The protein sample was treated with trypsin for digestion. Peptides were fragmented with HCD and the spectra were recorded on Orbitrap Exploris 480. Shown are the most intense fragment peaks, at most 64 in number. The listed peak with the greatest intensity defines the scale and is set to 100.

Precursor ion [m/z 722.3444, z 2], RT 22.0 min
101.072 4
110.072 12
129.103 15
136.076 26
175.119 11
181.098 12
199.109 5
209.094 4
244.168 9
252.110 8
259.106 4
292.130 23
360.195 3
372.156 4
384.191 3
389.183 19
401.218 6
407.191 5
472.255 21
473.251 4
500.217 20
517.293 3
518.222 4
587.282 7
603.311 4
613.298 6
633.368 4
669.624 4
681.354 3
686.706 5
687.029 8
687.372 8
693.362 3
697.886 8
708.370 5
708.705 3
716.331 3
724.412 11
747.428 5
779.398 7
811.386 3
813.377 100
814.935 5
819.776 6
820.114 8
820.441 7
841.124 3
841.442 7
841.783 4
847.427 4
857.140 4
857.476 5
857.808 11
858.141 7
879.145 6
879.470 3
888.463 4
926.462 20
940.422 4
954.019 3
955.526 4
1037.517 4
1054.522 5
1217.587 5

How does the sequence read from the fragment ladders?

Precursor: m/z 722.3444; charge: 2+; neutral mass: 1442.674 Da.

Series: y; read from: C-terminus; start: water plus a proton (19.018):
y1 175.119: +156.101 = R
y3 401.218: +226.099 = a mass that would fit E + P
y4 472.255: +71.037 = A
y5 587.282: +115.027 = D
y6 716.331: +129.049 = E
y7 813.377: +97.046 = P
y8 926.462: +113.085 = L/I
y9 1054.522: +128.060 = Q
y10 1217.587: +163.065 = Y
From the final y ion to the full peptide (MH+): 226.09 = a mass that would fit E + P

So far the sequence reads (226.09 Da)YQLPEDA(226.099 Da)R, with masses in place of the unread parts. Leu and Ile weigh the same, so both are written L.

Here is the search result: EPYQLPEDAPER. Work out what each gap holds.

The gap of 226.09 is EP, calculated 226.095.
The gap of 226.099 is PE, calculated 226.095.
Peptide mass: 1442.668 Da (calculated).

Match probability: 99%
Identified fragments: y7+ (813.377), immonium Y (136.076), int(YQ) (292.130), y4+ (472.255), y8+ (926.462), b4-H2O+ (500.217), int(PYQ) (389.183), y1+ (175.119), y5+ (587.282), y3+ (401.218), b5-H2O+ (613.298), y7++ (407.191), y9+ (1054.522), a2+ (199.109), y10+ (1217.587), b2-H2O+ (209.094), b3-H2O+ (372.156), b4+ (518.222), immonium Q (101.072), y3-NH3+ (384.191), y6+ (716.331)